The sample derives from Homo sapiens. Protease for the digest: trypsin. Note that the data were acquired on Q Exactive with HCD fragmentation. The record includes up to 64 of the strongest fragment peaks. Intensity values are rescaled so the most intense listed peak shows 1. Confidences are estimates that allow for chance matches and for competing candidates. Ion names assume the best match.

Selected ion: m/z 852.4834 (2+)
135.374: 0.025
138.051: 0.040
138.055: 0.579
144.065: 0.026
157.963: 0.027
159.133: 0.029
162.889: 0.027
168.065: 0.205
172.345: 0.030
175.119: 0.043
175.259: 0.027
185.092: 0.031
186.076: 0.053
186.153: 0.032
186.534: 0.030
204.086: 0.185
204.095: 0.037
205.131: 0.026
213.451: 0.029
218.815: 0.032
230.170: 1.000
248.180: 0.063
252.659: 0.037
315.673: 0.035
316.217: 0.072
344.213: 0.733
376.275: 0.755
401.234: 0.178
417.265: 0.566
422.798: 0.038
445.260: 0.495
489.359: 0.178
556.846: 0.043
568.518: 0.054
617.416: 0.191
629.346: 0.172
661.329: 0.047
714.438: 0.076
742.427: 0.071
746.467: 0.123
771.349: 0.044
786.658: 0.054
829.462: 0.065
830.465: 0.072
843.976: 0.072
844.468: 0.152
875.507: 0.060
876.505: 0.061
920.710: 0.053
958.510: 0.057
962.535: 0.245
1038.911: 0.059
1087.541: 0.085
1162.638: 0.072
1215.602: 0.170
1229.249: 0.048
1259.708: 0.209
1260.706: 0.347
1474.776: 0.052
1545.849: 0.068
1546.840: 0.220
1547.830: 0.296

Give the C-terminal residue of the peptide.
Lysine, written K.

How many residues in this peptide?
The peptide is 11 residues long.

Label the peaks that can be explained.
185.092 PS internal; 230.170 cleaved tag; 316.217 a1; 344.213 b1; 376.275 y1; 417.265 a2; 445.260 b2; 489.359 y2; 617.416 y3; 629.346 b4; 714.438 a5; 742.427 b5; 746.467 y4; 829.462 b6; 843.976 parent-NH3++; 875.507 y5; 876.505 y5 M+1; 958.510 b7; 962.535 y6; 1087.541 b8; 1162.638 y8; 1215.602 b9; 1259.708 y9

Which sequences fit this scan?
(+229.16)-NTPSISEEQIK(+229.16)
Reliability: 0.99